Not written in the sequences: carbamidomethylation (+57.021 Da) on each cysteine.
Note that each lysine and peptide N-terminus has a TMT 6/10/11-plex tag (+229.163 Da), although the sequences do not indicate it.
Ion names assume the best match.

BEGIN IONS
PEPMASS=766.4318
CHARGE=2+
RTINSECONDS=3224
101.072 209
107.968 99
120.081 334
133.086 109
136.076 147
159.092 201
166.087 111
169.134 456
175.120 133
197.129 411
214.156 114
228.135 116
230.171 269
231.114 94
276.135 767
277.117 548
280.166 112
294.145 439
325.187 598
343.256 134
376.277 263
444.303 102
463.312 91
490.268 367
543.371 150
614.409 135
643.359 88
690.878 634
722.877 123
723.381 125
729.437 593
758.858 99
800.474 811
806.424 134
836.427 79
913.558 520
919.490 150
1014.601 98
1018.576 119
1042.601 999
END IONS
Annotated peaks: {"101.072": "immonium Q", "120.081": "immonium F", "166.087": "y1", "169.134": "internal PV-CO", "197.129": "internal PV", "228.135": "internal VQ", "230.171": "intact tag", "276.135": "y2-H2O", "277.117": "y2-NH3", "294.145": "y2", "325.187": "internal PVQ", "343.256": "b1", "444.303": "b2", "490.268": "y4", "543.371": "b3", "614.409": "b4", "729.437": "b5", "800.474": "b6", "913.558": "b7", "1014.601": "a8", "1042.601": "b8"}
Potential peptides:
1) LTVADALEPVQF [high, 99%]
Error: -0.4 ppm
Peptide ends: one end was not made by the enzyme
Order not fixed by the main ion series: P9-V10

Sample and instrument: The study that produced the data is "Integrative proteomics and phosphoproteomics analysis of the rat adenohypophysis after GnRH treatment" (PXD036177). Sample species: Rattus norvegicus. Experimental condition: material: adenohypophysis; multiplexed conditions: negative control and GnRH (gonadorelin) treated. Protease for the digest: trypsin. Mass spectrometer Q Exactive HF, fragmentation HCD.